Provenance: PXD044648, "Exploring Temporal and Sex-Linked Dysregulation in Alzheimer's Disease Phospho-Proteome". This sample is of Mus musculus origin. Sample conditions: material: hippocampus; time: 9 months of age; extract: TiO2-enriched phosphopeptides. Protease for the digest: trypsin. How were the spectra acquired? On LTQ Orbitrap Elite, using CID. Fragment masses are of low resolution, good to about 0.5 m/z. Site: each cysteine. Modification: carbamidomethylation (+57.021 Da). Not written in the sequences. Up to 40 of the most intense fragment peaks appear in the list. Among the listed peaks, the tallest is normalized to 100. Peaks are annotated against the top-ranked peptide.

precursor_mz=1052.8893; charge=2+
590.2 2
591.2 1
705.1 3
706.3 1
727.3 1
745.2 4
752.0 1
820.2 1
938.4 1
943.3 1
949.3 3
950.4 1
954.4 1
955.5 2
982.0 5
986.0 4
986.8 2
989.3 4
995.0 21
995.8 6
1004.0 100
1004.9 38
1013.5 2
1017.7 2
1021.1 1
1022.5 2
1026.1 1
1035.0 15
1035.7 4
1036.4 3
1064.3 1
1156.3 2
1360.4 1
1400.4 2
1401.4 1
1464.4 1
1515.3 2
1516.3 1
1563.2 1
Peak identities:
590.2 y5
705.1 y6
820.2 y7
949.3 y8
745.2 b8
1156.3 b11
1400.4 b13
1464.4 y13-H3PO4
995.0 y18-H2O++
943.3 b10-H3PO4
1004.0 prec-H3PO4++
706.3 y6 M+1
950.4 y8 M+1
1401.4 b13 M+1
Leading candidate: PGVTSTSDS[Phospho]EDEDDQEGEK
Confidence in the match: medium, 80%
Also possible: PGVTSTS[Phospho]DSEDEDDQEGEK (very low, 5%)
These differ only in where the modification sits.
Protein: PC4 and SFRS1-interacting protein (Psip1, Q99JF8)